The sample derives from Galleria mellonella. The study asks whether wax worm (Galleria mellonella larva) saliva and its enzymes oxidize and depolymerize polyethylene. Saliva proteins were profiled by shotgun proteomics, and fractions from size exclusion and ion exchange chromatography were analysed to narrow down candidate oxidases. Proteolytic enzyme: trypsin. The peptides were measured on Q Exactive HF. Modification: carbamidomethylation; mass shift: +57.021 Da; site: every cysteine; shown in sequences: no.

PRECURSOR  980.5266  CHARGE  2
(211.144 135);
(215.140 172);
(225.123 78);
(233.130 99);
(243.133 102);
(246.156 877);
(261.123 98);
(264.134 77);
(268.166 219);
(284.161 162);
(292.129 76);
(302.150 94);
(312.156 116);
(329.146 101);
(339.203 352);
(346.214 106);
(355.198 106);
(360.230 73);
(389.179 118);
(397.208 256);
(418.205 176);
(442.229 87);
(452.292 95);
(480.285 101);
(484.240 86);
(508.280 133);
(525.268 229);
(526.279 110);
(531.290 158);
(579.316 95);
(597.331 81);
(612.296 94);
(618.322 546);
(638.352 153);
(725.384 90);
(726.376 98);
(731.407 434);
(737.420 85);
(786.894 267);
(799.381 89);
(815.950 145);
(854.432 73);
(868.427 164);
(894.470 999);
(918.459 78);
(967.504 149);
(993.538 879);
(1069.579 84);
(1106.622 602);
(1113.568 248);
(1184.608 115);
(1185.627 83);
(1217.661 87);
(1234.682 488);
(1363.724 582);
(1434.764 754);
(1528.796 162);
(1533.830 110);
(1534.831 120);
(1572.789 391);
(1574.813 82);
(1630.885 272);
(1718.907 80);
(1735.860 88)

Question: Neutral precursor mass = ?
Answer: 1959.039 Da, from (m/z − 1.00728) × 2.

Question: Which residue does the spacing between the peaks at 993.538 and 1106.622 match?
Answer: The separation is 113.084, consistent with leucine or isoleucine (L/I) at residue mass 113.084.

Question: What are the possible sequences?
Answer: ELSPVAEQLVYLSLGN[Deamidated]AR
Probability correct: 0.99
Lower-ranked matches: none found

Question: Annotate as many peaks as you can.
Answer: y8 = 894.470 | y9 = 993.538 | y2 = 246.156 | y13 = 1434.764 | y10 = 1106.622 | y12 = 1363.724 | y6 = 618.322 | y11 = 1234.682 | y7 = 731.407 | y15 = 1630.885 | int PVAE = 397.208 | int PVAEQ = 525.268 | int PVA = 268.166 | y4 = 418.205 | a2 = 215.140 | int SPV = 284.161 | y5 = 531.290 | int PVAEQL = 638.352 | b9 = 967.504 | y15++ = 815.950 | b5-H2O = 508.280 | y14 M+1 = 1534.831 | b3-H2O = 312.156 | y14 = 1533.830 | int SPVA = 355.198 | b2 = 243.133 | int AEQ = 329.146 | b6-H2O = 579.316 | y11-NH3 = 1217.661 | int AEQL = 442.229 | b6 = 597.331 | b2-H2O = 225.123 | b8 = 854.432

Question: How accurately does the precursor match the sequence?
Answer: That is an error of +3.7 ppm, since the calculated m/z is 980.5229.

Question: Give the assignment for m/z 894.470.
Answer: m/z 894.470: y8, the last 8 residues (YLSLGNAR), charge 1+.

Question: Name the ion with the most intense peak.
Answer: m/z 894.470 is due to y8, that is, the last 8 residues (YLSLGNAR), charge 1+.